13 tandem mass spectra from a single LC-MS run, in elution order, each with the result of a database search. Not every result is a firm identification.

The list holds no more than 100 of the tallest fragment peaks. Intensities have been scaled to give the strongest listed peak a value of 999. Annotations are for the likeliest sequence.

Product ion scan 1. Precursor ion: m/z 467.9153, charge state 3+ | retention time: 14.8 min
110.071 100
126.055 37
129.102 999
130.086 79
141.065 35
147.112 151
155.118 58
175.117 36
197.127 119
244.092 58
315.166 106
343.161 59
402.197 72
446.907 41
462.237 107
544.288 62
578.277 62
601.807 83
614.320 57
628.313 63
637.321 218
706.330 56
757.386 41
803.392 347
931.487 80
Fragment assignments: 129.10 [y1-H2O], 803.39 [y7], 637.32 [y12 2+], 147.11 [y1], 462.24 [parent-NH3 3+], 315.17 [b3], 601.81 [y11 2+], 931.49 [y8], 130.09 [y1-NH3], 402.20 [y7 2+], 628.31 [b12 2+], 578.28 [y5], 544.29 [y10 2+], 343.16 [internal ADGV], 244.09 [internal ADG], 706.33 [y6]
Plausible peptides: {"KADGVKPQTNS[Formyl]TK": "45%", "KADGVKPQT[Formyl]NSTK": "25%", "KADGVKPQTNST[Formyl]K": "20%"}
These differ only in where the modification sits.
Taxon: Mus musculus

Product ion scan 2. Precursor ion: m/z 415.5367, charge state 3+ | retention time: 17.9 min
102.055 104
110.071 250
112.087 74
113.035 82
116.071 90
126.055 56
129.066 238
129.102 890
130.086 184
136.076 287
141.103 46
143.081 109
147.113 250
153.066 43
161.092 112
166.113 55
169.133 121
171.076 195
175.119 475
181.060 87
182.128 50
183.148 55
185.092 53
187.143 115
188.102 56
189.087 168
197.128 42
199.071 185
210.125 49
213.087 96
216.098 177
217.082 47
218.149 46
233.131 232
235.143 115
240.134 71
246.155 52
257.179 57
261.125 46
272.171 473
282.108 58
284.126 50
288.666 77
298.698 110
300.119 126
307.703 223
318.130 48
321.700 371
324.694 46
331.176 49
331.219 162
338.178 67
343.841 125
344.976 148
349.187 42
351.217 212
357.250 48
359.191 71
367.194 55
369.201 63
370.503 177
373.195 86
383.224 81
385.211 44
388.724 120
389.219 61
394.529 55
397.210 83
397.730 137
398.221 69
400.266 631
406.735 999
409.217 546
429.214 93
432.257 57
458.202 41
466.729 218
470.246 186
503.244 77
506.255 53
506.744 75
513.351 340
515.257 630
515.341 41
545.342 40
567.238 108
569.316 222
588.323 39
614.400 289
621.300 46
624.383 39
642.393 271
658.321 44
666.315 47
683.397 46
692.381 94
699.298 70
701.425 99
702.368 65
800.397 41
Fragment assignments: 515.26 [y9 2+], 409.22 [y7 2+], 175.12 [y1], 466.73 [y8 2+], 199.07 [b2-NH3], 216.10 [b2], 331.22 [y2], 343.84 [y9 3+], 429.21 [y3-NH3], 506.74 [y9-NH3 2+], 112.09 [imm R-NH3], 338.18 [y5 2+], 188.10 [a2], 166.11 [y2 2+], 506.26 [y9-H2O 2+], 658.32 [y5-NH3], 800.40 [y7-NH3]
Plausible peptides: {"TNPDAATQN[Deamidated]RR": "95%"}
Calculated monoisotopic mass: 1243.5905 Da | Taxon: Mus musculus

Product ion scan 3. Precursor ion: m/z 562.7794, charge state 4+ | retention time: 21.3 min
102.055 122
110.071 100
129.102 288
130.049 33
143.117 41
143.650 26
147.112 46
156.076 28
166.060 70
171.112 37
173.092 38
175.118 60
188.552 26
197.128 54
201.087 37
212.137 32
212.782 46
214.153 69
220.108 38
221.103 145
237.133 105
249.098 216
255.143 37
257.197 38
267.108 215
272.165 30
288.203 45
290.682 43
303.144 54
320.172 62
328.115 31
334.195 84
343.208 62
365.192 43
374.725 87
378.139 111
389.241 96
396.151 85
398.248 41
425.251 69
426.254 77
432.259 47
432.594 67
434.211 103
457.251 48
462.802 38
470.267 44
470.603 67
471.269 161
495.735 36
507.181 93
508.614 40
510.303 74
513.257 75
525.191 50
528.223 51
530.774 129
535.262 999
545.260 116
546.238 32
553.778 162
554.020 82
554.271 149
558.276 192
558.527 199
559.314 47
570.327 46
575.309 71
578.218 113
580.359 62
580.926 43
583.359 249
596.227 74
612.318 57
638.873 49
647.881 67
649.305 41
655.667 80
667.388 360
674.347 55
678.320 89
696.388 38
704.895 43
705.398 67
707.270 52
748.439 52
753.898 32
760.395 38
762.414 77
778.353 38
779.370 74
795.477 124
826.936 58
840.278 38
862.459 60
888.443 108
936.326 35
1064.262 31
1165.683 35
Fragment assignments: 667.39 [y6], 583.36 [y11 2+], 249.10 [b2-H2O], 267.11 [b2], 558.53 [parent-NH3 4+], 558.28 [parent-H2O 4+], 471.27 [y4], 795.48 [y7], 102.06 [a1], 578.22 [b5-H2O], 378.14 [b3-H2O], 110.07 [imm H], 389.24 [y11 3+], 507.18 [b4-H2O], 396.15 [b3], 334.20 [y6 2+], 762.41 [y14 2+], 596.23 [b5], 575.31 [y16 3+], 647.88 [y12 2+], 470.60 [y13 3+], 705.40 [y13 2+], 432.59 [y12 3+ M+1], 343.21 [y3], 862.46 [y16 2+], 175.12 [y1], 826.94 [y15 2+], 197.13 [internal PV], 707.27 [b6-H2O], 525.19 [b4], 638.87 [y12-H2O 2+], 432.26 [y12 3+], 570.33 [y5], 398.25 [y7 2+], 508.61 [y14 3+], 257.20 [internal KK], 696.39 [y13-H2O 2+], 173.09 [internal EA-CO], 255.14 [y2-NH3], 201.09 [internal EA], 936.33 [b8-H2O], 753.90 [y14-NH3 2+]
Plausible peptides: {"EHEEAENN[Deamidated]EGGKKKPVQAPR": "75%", "EHEEAEN[Deamidated]NEGGKKKPVQAPR": "25%"}
These differ only in where the modification sits.
Taxon: Mus musculus

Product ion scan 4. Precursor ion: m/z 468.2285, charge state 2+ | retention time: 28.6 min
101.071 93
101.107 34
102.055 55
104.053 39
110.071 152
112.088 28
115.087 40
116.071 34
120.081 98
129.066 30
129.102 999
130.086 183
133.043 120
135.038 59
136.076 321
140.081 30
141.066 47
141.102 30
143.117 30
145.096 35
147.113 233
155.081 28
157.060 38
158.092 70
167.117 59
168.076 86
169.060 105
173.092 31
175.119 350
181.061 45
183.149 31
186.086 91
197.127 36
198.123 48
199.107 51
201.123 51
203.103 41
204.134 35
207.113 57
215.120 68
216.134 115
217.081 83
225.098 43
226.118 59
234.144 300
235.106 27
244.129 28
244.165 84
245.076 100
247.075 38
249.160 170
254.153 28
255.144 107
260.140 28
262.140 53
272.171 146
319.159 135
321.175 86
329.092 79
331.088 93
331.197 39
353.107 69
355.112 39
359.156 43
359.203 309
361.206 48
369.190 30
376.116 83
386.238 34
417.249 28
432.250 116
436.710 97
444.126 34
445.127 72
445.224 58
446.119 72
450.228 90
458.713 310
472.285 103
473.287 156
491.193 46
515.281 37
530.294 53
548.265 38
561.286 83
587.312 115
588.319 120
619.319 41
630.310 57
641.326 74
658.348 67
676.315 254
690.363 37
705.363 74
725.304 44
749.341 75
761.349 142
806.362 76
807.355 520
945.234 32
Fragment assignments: 129.10 [y1-H2O], 807.36 [y7], 676.32 [y6], 147.11 [y1], 130.09 [y1-NH3], 319.16 [y3], 561.29 [y5], 102.06 [imm E], 262.14 [y2], 104.05 [imm M], 101.11 [a1], 260.14 [b2], 244.13 [y2-H2O]
Plausible peptides: {"KMDELGS[Formyl]K": "85%"}
Calculated monoisotopic mass: 934.4430 Da | Taxon: Mus musculus

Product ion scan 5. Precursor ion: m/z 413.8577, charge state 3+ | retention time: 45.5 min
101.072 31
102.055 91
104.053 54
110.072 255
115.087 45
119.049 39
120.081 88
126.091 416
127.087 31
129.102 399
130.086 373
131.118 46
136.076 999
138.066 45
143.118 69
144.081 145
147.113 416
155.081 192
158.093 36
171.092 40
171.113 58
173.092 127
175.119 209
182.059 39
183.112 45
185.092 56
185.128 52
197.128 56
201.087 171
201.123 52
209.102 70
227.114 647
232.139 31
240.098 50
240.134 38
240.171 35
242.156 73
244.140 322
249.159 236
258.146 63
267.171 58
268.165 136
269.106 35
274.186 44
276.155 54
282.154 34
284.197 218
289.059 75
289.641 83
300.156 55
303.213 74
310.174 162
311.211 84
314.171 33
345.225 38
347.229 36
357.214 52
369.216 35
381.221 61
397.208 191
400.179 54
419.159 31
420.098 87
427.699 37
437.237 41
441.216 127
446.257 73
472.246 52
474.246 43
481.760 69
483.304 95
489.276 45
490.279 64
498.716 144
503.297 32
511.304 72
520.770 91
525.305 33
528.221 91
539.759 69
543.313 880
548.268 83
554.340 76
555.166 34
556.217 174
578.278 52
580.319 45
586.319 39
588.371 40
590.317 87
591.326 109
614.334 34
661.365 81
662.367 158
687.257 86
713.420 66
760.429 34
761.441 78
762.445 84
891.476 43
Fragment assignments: 136.08 [imm Y], 227.11 [b2-NH3], 147.11 [y1], 129.10 [y1-H2O], 130.09 [y1-NH3], 244.14 [b2], 110.07 [imm H], 556.22 [internal PGLC[Trioxidation]H], 310.17 [y2], 498.72 [y8 2+], 268.17 [internal PGL], 441.22 [y3], 420.10 [internal C[Trioxidation]HM], 687.26 [internal PGLC[Trioxidation]HM], 289.64 [y4 2+], 104.05 [imm M], 400.18 [b7 2+], 578.28 [y4], 419.16 [internal PGLC[Trioxidation]]
Plausible peptides: {"SRPGLC[Trioxidation]HMYK": "90%"}
Calculated monoisotopic mass: 1238.5536 Da | Taxon: Mus musculus

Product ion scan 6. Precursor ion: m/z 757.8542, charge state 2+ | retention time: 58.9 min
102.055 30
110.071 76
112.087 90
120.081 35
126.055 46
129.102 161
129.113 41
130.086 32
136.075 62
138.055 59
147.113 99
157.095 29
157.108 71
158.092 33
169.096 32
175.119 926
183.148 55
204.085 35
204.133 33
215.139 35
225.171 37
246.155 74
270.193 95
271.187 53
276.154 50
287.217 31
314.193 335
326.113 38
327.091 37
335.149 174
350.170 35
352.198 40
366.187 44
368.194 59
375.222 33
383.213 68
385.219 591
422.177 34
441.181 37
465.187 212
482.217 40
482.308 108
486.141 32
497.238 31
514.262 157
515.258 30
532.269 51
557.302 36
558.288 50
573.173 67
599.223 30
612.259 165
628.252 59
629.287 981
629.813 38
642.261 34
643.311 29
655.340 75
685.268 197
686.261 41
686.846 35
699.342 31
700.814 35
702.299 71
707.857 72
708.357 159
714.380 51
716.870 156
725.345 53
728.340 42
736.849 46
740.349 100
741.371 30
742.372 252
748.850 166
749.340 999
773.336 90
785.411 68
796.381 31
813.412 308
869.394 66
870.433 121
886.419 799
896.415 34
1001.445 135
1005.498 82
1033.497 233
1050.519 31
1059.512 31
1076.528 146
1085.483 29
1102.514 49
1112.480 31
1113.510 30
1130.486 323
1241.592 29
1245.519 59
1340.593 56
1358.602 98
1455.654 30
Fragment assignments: 749.34 [parent-NH3 2+], 629.29 [b5], 175.12 [y1], 886.42 [y7], 385.22 [b3], 314.19 [y2-NH3], 1130.49 [y9], 813.41 [b7], 742.37 [b6], 1033.50 [b9], 465.19 [y3-NH3], 685.27 [y5-NH3], 748.85 [parent-H2O 2+], 612.26 [b5-NH3], 514.26 [b4], 1001.45 [y8], 870.43 [b8], 1358.60 [y11], 270.19 [b2], 773.34 [y6], 112.09 [imm R-NH3], 1005.50 [a9], 157.11 [y1-H2O], 702.30 [y5], 785.41 [a7], 869.39 [y7-NH3], 136.08 [imm Y], 1245.52 [y10], 628.25 [y4-NH3], 368.19 [b3-NH3], 1340.59 [b11], 725.35 [b6-NH3], 714.38 [a6], 129.11 [a1], 482.22 [y3], 158.09 [y1-NH3], 1112.48 [y9-H2O], 497.24 [b4-NH3], 796.38 [b7-NH3], 102.06 [imm E]
Plausible peptides: {"RLDEDLAGYC[Trioxidation]RR": "90%"}
Calculated monoisotopic mass: 1513.6943 Da | Taxon: Mus musculus

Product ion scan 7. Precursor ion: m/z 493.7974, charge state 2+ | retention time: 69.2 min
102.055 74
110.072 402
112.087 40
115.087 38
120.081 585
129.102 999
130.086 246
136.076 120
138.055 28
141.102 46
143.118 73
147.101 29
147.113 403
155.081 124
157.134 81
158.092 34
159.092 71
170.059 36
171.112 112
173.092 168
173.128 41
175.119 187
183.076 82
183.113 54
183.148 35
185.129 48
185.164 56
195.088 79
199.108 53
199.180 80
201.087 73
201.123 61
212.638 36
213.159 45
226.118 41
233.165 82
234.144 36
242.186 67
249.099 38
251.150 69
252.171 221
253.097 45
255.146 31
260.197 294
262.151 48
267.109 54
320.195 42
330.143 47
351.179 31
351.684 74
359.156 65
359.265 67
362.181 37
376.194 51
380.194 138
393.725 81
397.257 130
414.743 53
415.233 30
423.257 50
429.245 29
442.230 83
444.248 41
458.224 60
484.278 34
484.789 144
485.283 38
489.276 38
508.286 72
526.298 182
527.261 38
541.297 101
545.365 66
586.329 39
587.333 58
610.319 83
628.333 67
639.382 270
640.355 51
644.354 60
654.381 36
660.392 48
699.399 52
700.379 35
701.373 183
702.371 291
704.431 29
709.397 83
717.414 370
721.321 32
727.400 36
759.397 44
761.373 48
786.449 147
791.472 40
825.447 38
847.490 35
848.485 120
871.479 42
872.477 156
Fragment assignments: 129.10 [y1-H2O], 147.11 [y1], 717.41 [y7], 260.20 [y2], 130.09 [y1-NH3], 252.17 [b2-H2O], 484.79 [parent-H2O 2+], 442.23 [b4], 610.32 [b6-H2O], 359.27 [y3], 242.19 [a2], 628.33 [b6], 545.37 [y5], 359.16 [internal GDSV], 414.74 [y8-NH3 2+], 699.40 [y7-H2O], 423.26 [y8 2+], 660.39 [y6], 485.28 [parent-NH3 2+], 727.40 [b7]
Plausible peptides: {"[Formyl]-LKGDSVVLK": "90%"}
Calculated monoisotopic mass: 985.5808 Da | Taxon: Mus musculus

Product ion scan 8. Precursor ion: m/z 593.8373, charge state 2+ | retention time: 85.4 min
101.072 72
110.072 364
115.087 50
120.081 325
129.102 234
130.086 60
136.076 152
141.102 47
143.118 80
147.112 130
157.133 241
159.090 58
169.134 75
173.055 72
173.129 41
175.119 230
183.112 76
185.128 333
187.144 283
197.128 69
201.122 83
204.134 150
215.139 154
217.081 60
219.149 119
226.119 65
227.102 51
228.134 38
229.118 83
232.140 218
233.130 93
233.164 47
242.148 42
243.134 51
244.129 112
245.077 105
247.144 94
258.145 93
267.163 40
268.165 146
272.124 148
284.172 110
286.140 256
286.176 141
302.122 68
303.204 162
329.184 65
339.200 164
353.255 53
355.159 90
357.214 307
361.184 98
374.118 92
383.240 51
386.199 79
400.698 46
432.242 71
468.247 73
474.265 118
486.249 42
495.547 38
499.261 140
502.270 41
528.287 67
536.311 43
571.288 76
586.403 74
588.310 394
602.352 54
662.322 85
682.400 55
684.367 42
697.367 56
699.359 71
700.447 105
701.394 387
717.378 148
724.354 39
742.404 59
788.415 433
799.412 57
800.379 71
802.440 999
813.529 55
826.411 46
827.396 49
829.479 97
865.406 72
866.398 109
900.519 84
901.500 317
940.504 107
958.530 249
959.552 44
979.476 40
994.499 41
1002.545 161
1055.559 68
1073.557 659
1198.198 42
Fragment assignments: 788.42 [y8], 185.13 [b2], 901.50 [y9], 357.21 [internal ATLA], 286.14 [internal S[Formyl]GL], 157.13 [a2], 129.10 [y1-H2O], 303.20 [y3], 1002.55 [y10], 204.13 [y2], 717.38 [y7], 268.17 [b3-H2O], 286.18 [b3], 147.11 [y1], 386.20 [y8-NH3 2+], 699.36 [y7-H2O], 432.24 [y4], 528.29 [y11-H2O 2+], 130.09 [y1-NH3], 602.35 [y6]
Plausible peptides: {"IATLAS[Formyl]GLEVGK": "90%"}
Calculated monoisotopic mass: 1185.6605 Da | Taxon: Mus musculus

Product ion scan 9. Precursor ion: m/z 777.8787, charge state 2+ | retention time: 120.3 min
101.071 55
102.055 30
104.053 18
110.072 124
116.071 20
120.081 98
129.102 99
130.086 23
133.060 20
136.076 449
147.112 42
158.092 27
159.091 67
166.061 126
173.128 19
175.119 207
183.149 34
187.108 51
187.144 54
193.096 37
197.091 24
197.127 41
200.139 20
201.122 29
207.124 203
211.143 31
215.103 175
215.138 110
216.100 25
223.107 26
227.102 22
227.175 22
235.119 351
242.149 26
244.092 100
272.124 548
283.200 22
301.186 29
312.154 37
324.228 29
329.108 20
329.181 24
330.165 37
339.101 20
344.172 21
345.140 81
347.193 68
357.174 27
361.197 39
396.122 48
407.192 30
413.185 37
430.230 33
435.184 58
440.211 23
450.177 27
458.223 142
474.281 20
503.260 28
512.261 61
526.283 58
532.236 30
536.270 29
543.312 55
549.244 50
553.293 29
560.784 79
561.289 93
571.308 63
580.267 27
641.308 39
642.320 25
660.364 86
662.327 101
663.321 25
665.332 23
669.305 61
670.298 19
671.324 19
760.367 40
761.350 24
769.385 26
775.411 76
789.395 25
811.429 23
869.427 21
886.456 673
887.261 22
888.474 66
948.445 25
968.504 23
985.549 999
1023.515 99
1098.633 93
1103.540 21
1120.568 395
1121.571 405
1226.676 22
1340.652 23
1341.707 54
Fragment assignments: 886.46 [y6], 272.12 [b3], 136.08 [imm Y], 1121.57 [y8 M+1], 1120.57 [y8], 235.12 [internal PH], 175.12 [y1], 207.12 [internal PH-CO], 215.10 [b2], 110.07 [imm H], 1023.52 [y7], 561.29 [y8 2+ M+1], 660.36 [y4], 560.78 [y8 2+], 159.09 [imm W], 512.26 [y7 2+], 669.31 [b6], 435.18 [b4], 187.11 [a2], 641.31 [a6], 361.20 [y2], 407.19 [a4], 102.06 [imm E], 532.24 [b5], 503.26 [y7-H2O 2+], 158.09 [y1-NH3], 642.32 [y9 2+], 197.09 [b2-H2O], 1340.65 [y10], 227.10 [internal PE], 344.17 [y2-NH3], 869.43 [y6-NH3], 1103.54 [y8-NH3], 474.28 [y3]
Plausible peptides: {"[Formyl]-SVGYPHPEWIWR": "70%", "S[Formyl]VGYPHPEWIWR": "15%"}
These differ only in where the modification sits.
Taxon: Mus musculus

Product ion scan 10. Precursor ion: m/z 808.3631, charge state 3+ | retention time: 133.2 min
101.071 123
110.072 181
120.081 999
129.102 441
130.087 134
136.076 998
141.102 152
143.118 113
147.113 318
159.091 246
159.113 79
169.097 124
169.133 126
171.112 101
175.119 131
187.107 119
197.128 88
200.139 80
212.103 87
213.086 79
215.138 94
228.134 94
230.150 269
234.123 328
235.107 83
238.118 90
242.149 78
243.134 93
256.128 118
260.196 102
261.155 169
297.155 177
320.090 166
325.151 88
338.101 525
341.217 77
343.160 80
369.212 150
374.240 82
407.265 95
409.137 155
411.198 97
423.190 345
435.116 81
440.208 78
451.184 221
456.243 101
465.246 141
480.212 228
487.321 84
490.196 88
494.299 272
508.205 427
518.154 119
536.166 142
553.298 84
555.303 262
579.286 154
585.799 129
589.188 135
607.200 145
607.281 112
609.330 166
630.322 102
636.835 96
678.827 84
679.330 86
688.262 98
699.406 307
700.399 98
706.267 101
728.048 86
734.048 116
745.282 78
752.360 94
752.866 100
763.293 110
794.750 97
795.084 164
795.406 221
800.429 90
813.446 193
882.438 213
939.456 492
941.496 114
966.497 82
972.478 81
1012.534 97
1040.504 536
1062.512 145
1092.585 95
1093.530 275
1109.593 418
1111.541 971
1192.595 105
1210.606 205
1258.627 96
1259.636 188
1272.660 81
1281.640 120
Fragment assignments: 120.08 [imm F], 1111.54 [y10], 1040.50 [y9], 338.10 [b3], 939.46 [y8], 129.10 [y1-H2O], 508.21 [b5], 423.19 [a4], 147.11 [y1], 1093.53 [y10-H2O], 494.30 [y4], 159.09 [imm W], 480.21 [a5], 795.41 [y6], 451.18 [b4], 882.44 [y7], 1210.61 [y11], 609.33 [y5], 320.09 [b3-H2O], 409.14 [internal SC[Trioxidation]LG], 130.09 [y1-NH3], 169.10 [b2-H2O], 1281.64 [y12], 187.11 [b2], 143.12 [internal LG-CO], 607.28 [b6], 1192.60 [y11-H2O], 260.20 [y2], 171.11 [internal LG], 407.27 [y3], 490.20 [b5-H2O], 235.11 [internal SF], 435.12 [internal DDGM[Oxidation]], 159.11 [a2], 242.15 [internal AVA]
Plausible peptides: {"VSC[Trioxidation]LGVTDDGM[Oxidation]AVATGSWDSFLK": "90%"}
Calculated monoisotopic mass: 2422.0668 Da

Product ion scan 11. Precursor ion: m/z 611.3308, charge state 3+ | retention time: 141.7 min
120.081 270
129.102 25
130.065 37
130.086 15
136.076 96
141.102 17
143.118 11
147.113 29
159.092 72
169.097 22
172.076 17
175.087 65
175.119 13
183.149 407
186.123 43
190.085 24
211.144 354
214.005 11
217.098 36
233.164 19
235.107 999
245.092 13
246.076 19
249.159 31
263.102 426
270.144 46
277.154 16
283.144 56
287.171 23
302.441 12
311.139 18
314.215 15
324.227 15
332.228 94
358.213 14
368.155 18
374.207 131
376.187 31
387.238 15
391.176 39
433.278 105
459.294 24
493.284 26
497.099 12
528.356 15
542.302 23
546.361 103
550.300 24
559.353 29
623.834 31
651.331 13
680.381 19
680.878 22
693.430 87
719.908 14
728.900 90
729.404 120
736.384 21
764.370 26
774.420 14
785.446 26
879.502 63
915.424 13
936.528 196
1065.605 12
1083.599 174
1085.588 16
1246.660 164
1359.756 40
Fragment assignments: 235.11 [a2], 263.10 [b2], 183.15 [internal LP-CO], 211.14 [internal LP], 120.08 [imm F], 936.53 [y7], 1083.60 [y8], 1246.66 [y9], 374.21 [internal PLY], 729.40 [y11 2+ M+1], 433.28 [y3], 546.36 [y4], 136.08 [imm Y], 332.23 [y2], 728.90 [y11 2+], 693.43 [y5], 159.09 [imm W], 879.50 [y6], 283.14 [internal YF-CO], 1359.76 [y10], 391.18 [internal FGW], 249.16 [internal LY-CO], 623.83 [y9 2+], 376.19 [b3], 147.11 [y1], 785.45 [y12 2+], 129.10 [y1-H2O], 542.30 [y8 2+], 287.17 [internal TK[Carbamidomethyl]], 680.88 [y10 2+ M+1], 680.38 [y10 2+], 311.14 [internal YF], 277.15 [internal LY], 130.09 [y1-NH3], 324.23 [internal LPL], 358.21 [internal FLP], 245.09 [b2-H2O]
Plausible peptides: {"DFLPLYFGWFLTK[Carbamidomethyl]K": "90%"}
Calculated monoisotopic mass: 1830.9709 Da | Taxon: Mus musculus

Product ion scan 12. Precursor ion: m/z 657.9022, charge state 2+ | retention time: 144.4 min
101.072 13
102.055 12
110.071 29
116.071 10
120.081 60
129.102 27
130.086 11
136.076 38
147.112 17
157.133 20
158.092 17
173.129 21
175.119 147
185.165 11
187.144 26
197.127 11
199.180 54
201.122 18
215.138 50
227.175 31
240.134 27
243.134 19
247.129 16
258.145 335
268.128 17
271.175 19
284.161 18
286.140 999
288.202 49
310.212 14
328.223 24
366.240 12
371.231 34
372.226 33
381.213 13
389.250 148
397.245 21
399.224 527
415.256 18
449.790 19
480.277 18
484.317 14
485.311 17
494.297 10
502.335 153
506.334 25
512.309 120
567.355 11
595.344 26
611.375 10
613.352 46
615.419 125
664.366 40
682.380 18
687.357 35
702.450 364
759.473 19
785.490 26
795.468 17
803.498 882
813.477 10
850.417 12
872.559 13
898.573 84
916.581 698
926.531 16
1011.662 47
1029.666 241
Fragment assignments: 286.14 [b3], 803.50 [y7], 916.58 [y8], 399.22 [b4], 702.45 [y6], 258.15 [a3], 1029.67 [y9], 502.34 [y4], 389.25 [y3], 175.12 [y1], 615.42 [y5], 512.31 [b5], 898.57 [y8-H2O], 199.18 [internal LL-CO], 215.14 [internal LT], 288.20 [y2], 1011.66 [y9-H2O], 613.35 [b6], 371.23 [a4], 372.23 [y3-NH3], 227.18 [internal LL], 187.14 [internal LT-CO], 595.34 [b6-H2O], 785.49 [y7-H2O], 506.33 [y9-H2O 2+], 328.22 [internal LLT], 173.13 [internal SI-CO], 271.18 [y2-NH3], 449.79 [y8-H2O 2+], 415.26 [internal LLTS], 201.12 [internal SI], 682.38 [b7-H2O], 158.09 [y1-NH3], 795.47 [b8-H2O], 268.13 [b3-H2O], 485.31 [y4-NH3], 310.21 [internal LLT-H2O], 381.21 [b4-H2O], 197.13 [internal LT-H2O], 494.30 [b5-H2O], 813.48 [b8]
Plausible peptides: {"[Formyl]-SGLLLTSILTIR": "70%", "S[Formyl]GLLLTSILTIR": "10%"}
These differ only in where the modification sits.

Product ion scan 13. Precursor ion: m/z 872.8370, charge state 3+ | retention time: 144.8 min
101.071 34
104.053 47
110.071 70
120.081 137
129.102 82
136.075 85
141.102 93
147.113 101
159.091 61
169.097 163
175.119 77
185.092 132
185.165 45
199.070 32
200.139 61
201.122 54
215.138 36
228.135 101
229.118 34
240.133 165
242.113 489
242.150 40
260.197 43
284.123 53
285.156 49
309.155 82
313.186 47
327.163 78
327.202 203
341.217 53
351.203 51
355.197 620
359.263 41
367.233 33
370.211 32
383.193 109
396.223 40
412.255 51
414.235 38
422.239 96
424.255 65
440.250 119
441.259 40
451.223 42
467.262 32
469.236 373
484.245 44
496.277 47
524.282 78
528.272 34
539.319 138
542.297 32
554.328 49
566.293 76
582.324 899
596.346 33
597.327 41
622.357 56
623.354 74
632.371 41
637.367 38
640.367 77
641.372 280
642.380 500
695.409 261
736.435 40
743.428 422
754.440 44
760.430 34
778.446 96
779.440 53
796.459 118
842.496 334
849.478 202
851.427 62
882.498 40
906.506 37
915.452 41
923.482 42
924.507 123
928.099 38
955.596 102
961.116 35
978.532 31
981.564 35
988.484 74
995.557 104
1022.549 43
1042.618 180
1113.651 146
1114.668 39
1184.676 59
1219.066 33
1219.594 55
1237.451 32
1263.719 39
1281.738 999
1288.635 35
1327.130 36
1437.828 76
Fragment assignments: 1281.74 [y13], 582.32 [b6], 355.20 [b4], 642.38 [y6], 242.11 [b3], 743.43 [y7], 469.24 [b5], 842.50 [y8], 641.37 [y13 2+], 695.41 [b7], 327.20 [a4], 849.48 [b9-H2O], 1042.62 [y10], 240.13 [internal PAA], 169.10 [internal PA], 1113.65 [y11], 539.32 [internal PAASLV], 185.09 [b2], 924.51 [b10], 440.25 [internal PAASL], 796.46 [b8], 383.19 [internal PADV], 995.56 [b11], 147.11 [y1], 228.14 [internal IN], 778.45 [b8-H2O], 141.10 [internal PA-CO], 129.10 [y1-H2O], 327.16 [internal PAAS], 1437.83 [y15], 200.14 [internal IN-CO], 1184.68 [y12], 201.12 [internal SL], 341.22 [internal INL], 284.12 [internal PAD], 554.33 [a6], 285.16 [internal GIN], 496.28 [internal PADVI], 313.19 [internal AGAL], 260.20 [y2], 359.26 [y3], 632.37 [y13-H2O 2+], 242.15 [internal GAL], 1263.72 [y13-H2O], 906.51 [b10-H2O], 215.14 [internal LT], 978.53 [b11-NH3]
Plausible peptides: {"[Formyl]-VGGINLLTAGALAGVPAASLVTPADVIK": "90%"}
Calculated monoisotopic mass: 2615.4898 Da | Taxon: Mus musculus

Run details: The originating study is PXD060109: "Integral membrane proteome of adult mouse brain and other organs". This one is from Mus musculus. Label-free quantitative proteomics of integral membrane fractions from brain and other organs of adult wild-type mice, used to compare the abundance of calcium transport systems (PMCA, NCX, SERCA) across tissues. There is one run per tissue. Membrane preparations extracted with 100 mM Na2CO3 pH 11, pellets solubilized in ComplexioLyte91, short SDS-PAGE, in-gel tryptic digestion; nanoLC C18 reversed-phase, LTQ Orbitrap XL (also Q Exactive HF-X), label-free quantification. The sample: genotype: wild type; material: forebrain; extract: integral membrane fraction (carbonate-extracted); time: adult. Digestion: trypsin.